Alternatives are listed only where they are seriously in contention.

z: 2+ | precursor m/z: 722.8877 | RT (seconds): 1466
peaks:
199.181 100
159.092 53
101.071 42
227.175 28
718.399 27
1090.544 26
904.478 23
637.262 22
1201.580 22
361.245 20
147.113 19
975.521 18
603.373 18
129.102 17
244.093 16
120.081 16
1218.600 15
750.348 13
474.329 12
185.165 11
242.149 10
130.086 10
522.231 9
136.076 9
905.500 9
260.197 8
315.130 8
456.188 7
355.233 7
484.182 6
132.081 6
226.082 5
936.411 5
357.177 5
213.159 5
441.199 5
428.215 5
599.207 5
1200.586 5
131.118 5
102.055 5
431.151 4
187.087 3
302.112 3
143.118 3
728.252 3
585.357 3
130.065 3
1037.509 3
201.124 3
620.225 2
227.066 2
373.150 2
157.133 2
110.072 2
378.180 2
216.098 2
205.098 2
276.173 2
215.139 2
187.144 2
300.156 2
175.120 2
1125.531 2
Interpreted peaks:
101.071  Q immonium
102.055  E immonium
129.102  y1-18
130.086  y1-17
147.113  y1
159.092  W immonium
187.144  internal LT-28
199.181  a2
215.139  internal LT
216.098  internal QD-28
227.175  b2
242.149  internal IQ
244.093  internal QD
260.197  y2
302.112  internal WD
315.130  internal QDA
355.233  b3
357.177  internal IQD
361.245  y3
373.150  internal DAW
428.215  internal IQDA
474.329  y4
585.357  y5-18
603.373  y5
718.399  y6
904.478  y7
975.521  y8
1090.544  y9
1200.586  y10-18
1201.580  y10-17
1218.600  y10
Putative IDs:
- IIQDAWDELTLK	very strong, 99%
PTMs: none
Chemical formula: C66H105N15O21
Mass error: -0.1 ppm
Matched intensity: 75%
Bond coverage: 10 of 11
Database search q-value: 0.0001
Neutral mass: 1443.761 Da

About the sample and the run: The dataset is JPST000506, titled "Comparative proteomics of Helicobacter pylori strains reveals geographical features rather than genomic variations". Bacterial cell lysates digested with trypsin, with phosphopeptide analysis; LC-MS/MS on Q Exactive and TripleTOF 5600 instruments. Recorded for this sample: organism: Helicobacter pylori. The proteins had been digested by trypsin.